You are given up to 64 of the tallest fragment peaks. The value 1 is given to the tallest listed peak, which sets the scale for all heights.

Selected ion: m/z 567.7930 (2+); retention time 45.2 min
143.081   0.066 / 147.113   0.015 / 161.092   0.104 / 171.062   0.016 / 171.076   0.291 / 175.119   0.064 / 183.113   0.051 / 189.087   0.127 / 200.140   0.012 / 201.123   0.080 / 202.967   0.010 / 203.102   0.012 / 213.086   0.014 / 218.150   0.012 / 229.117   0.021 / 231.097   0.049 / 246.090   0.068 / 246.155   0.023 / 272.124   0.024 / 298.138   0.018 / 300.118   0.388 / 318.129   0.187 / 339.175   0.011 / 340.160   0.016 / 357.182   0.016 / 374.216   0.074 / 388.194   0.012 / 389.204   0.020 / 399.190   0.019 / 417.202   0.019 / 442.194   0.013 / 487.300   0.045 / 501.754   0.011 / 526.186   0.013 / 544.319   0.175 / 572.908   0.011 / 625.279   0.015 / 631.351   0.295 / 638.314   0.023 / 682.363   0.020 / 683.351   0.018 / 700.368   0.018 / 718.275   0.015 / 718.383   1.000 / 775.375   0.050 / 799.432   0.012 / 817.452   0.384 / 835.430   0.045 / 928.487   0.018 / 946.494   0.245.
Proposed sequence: STEVSSGIQAR (99%)
Chemical formula: C45H79N15O19
Precursor error: +3.3 ppm
Matched intensity: 86%
Measured neutral mass: 1133.571 Da
Residues the ladder does not order: S1-T2
Assigned peaks: 718.383 [y7], 300.118 [b3-H2O], 817.452 [y8], 631.351 [y6], 171.076 [b2-H2O], 946.494 [y9], 318.129 [b3], 544.319 [y5], 189.087 [b2], 161.092 [a2], 201.123 [int EV-CO], 374.216 [y3], 175.119 [y1], 231.097 [int TE], 487.300 [y4], 246.155 [y2], 229.117 [int EV], 389.204 [a4], 399.190 [b4-H2O], 417.202 [b4], 700.368 [y7-H2O], 928.487 [y9-H2O], 213.086 [int TE-H2O], 203.102 [int TE-CO]

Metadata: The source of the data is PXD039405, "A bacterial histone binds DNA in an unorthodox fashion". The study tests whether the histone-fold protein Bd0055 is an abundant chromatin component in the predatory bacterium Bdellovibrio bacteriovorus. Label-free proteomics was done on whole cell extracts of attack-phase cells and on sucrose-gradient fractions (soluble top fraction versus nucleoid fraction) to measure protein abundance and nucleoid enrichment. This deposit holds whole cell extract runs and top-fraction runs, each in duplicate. Experimental condition: organism: Bdellovibrio bacteriovorus; material: cells; extract: whole cell extract; method: Q Exactive, HCD, 120 min gradient. Cleaved with trypsin. Fragmentation by HCD.